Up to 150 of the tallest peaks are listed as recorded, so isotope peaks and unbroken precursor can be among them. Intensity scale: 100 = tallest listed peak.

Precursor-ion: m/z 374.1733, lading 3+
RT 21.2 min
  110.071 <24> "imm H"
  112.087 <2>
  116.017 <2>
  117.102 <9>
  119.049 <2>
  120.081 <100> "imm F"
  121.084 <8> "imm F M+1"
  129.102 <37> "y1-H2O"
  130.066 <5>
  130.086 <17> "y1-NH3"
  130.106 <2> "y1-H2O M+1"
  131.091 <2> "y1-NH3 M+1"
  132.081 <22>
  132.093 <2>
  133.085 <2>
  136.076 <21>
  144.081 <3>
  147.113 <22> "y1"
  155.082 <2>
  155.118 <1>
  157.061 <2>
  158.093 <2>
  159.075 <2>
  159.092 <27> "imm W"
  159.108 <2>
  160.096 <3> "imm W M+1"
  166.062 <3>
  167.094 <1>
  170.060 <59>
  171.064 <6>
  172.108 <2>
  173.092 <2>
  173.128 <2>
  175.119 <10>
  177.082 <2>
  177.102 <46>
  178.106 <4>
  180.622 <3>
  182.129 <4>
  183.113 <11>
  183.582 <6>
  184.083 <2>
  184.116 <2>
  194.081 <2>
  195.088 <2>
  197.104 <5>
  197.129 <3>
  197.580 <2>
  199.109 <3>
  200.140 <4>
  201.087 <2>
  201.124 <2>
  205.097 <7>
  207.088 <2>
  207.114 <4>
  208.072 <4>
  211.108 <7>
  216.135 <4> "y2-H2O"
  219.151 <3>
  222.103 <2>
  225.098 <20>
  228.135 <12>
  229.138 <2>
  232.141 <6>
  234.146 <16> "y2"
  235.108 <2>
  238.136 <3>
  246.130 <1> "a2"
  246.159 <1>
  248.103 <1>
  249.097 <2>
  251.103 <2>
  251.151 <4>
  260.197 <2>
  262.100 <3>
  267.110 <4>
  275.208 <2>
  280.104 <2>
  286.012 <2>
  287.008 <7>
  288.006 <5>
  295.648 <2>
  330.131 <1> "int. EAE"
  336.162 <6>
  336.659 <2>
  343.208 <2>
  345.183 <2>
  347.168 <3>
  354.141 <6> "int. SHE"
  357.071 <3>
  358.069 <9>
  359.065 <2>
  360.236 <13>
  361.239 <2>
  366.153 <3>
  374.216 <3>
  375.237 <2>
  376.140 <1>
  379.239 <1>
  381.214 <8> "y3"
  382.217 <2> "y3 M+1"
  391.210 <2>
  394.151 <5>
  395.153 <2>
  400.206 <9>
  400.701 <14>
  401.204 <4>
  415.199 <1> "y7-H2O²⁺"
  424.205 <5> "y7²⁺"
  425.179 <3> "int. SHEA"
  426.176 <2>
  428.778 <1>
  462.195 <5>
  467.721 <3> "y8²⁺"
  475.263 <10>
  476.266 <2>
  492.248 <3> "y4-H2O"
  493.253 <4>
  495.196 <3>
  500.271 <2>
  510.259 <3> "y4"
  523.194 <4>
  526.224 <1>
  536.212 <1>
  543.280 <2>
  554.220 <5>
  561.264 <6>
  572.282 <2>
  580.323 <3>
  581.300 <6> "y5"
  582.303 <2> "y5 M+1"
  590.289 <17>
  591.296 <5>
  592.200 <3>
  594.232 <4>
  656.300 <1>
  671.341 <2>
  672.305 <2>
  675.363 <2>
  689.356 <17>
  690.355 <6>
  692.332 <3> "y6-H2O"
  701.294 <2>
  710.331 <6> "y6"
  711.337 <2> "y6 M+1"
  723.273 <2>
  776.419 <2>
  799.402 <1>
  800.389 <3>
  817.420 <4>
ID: WSHEAEFSK (confident)
Modified residues: none
Chemical formula: C51H69N13O16
Error: -0.4 ppm
Intensity explained: 35%
Bond coverage: 8 of 8
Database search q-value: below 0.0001
Organism: Homo sapiens
Measured neutral mass: 1119.498 Da
Residues the ladder does not order: none

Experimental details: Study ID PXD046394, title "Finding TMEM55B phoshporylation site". organism=Homo sapiens. The study asks how the lysosomal protein TMEM55B responds to oxidative stress, including its interactors, phosphorylation and ubiquitination. GFP-tagged wild-type TMEM55B was pulled down from U2OS cells treated with or without sodium arsenite, and the bound proteins were identified by mass spectrometry. The sample: strain: U2OS; material: cells; genotype: TMEM55B wild type-GFP expression (adenovirus); treatment: sodium arsenite; dose: 300 µM; time: 2 h; extract: GFP pull-down, gel band, chymotrypsin digest. MS/MS on Orbitrap Fusion Lumos, fragmentation by HCD.